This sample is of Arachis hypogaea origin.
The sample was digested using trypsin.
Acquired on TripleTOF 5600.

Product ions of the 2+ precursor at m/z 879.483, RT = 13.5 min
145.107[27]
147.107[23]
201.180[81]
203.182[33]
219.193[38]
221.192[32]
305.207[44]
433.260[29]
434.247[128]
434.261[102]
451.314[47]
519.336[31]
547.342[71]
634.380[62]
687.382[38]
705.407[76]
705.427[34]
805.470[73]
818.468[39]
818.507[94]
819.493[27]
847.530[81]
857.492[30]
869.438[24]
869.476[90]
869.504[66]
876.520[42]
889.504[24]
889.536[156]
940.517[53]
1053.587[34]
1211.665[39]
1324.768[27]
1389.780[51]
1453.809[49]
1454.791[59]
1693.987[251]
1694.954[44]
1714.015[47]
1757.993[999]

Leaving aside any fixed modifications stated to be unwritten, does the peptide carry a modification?
Yep: an iTRAQ 8-plex tag on the N-terminus, oxidation on M10 and an iTRAQ 8-plex tag on K11.

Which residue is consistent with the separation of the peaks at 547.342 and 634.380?
Delta = 87.038; match: serine (S) (residue mass 87.032).

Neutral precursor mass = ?
Using (m/z − 1.00728) × 2, the mass is 1756.951 Da.

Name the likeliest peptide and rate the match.
(itraq8)-EISALAPSSM(ox)K(itraq8)
Match confidence: very strong, 99%
Close rivals: n/a

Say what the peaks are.
451.314 = y1; 869.476 = y5; 940.517 = y6; 1053.587 = y7; 1211.665 = y9; 1324.768 = y10; 434.261 = b1; 547.342 = b2; 634.380 = b3; 705.407 = b4; 818.507 = b5; 889.536 = b6; 876.520 = y6-CH4SO; 519.336 = a2

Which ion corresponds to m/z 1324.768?
m/z 1324.768 is y10: the last 10 residues (ISALAPSSMK), charge 1+.